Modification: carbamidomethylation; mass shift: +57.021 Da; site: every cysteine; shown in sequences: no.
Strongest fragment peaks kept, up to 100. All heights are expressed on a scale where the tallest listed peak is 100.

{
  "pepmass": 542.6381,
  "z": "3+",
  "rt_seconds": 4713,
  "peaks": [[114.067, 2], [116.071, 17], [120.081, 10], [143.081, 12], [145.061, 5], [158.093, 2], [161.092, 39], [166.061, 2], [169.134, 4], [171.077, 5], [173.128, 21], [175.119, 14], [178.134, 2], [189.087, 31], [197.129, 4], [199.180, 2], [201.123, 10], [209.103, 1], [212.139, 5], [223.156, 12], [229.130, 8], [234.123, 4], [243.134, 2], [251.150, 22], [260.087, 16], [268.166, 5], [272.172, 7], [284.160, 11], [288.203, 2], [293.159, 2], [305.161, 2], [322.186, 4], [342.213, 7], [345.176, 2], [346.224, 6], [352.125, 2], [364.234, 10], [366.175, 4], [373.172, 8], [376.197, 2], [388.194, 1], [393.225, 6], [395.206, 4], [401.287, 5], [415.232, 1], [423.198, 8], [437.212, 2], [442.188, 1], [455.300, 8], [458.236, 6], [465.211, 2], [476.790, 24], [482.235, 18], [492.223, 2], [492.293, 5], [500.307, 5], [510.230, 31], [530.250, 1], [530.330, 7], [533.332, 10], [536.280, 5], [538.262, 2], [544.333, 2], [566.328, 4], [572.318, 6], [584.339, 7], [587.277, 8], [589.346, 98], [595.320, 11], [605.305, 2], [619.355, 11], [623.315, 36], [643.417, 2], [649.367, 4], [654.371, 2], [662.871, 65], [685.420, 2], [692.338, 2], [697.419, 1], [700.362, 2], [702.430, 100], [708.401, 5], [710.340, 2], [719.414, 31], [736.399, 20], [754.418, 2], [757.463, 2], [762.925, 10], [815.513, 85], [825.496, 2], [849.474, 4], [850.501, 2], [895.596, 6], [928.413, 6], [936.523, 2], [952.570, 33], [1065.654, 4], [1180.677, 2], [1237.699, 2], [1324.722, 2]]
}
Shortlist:
* TSISGDLHILPVAFR: 0.99
Modified residues: none
Molecular formula: C74H120N20O21
Error: -0.7 ppm
Intensity explained: 70%
Cleavages seen: 14 of 14
Source protein: Epidermal growth factor receptor (EGFR, P00533)
What each peak is: 120.081: immonium F; 145.061: internal SG; 158.093: y1-NH3; 161.092: a2; 169.134: internal PV-CO; 171.077: b2-H2O; 173.128: internal SI-CO; 175.119: y1; 189.087: b2; 197.129: internal PV; 201.123: internal SI; 223.156: internal LH-CO; 251.150: internal LH; 260.087: internal SGD; 268.166: internal PVA; 284.160: b3-H2O; 305.161: y2-NH3; 322.186: y2; 345.176: internal SISG; 364.234: internal LHI; 366.175: internal DLH; 373.172: internal ISGD; 376.197: y3-NH3; 393.225: y3; 415.232: internal PVAF; 423.198: internal GDLH; 476.790: y8^2; 492.293: y4; 533.332: y9^2; 572.318: y5-NH3; 589.346: y5; 619.355: y11^2; 662.871: y12^2; 702.430: y6; 719.414: y13^2; 754.418: y14-NH3^2; 762.925: y14^2; 815.513: y7; 952.570: y8; 1065.654: y9; 1180.677: y10; 1237.699: y11

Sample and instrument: The sample was taken from Homo sapiens. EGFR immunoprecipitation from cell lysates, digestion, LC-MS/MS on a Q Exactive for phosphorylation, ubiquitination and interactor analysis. Conditions of this sample: material: cells; genotype: EGFR Y998A; extract: EGFR immunoprecipitate; method: AP-MS, Q Exactive. Dissociation method: HCD.